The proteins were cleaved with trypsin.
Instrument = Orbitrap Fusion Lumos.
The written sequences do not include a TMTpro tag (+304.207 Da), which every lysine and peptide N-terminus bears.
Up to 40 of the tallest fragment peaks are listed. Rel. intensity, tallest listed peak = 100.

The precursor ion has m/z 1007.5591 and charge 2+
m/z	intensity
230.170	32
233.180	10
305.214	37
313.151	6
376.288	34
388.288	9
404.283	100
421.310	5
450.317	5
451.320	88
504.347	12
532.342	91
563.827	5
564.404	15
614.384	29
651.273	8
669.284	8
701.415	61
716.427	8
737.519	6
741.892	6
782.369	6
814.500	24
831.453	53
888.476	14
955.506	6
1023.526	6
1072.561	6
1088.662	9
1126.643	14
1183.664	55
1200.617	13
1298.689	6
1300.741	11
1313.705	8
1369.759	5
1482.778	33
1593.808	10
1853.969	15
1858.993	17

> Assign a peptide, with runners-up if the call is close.
1. VQPSDGPSQISYK [high, 99%]

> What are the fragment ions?
m/z 451.320: y1
m/z 614.384: y2
m/z 701.415: y3
m/z 814.500: y4
m/z 1126.643: y7
m/z 563.827: y7++
m/z 1183.664: y8
m/z 1298.689: y9
m/z 1482.778: y11
m/z 741.892: y11++
m/z 404.283: b1
m/z 532.342: b2
m/z 716.427: b4
m/z 831.453: b5
m/z 888.476: b6
m/z 1072.561: b8
m/z 1200.617: b9
m/z 1313.705: b10
m/z 1593.808: y12-NH3
m/z 376.288: a1
m/z 504.347: a2
m/z 313.151: QPS internal
m/z 305.214: cleaved tag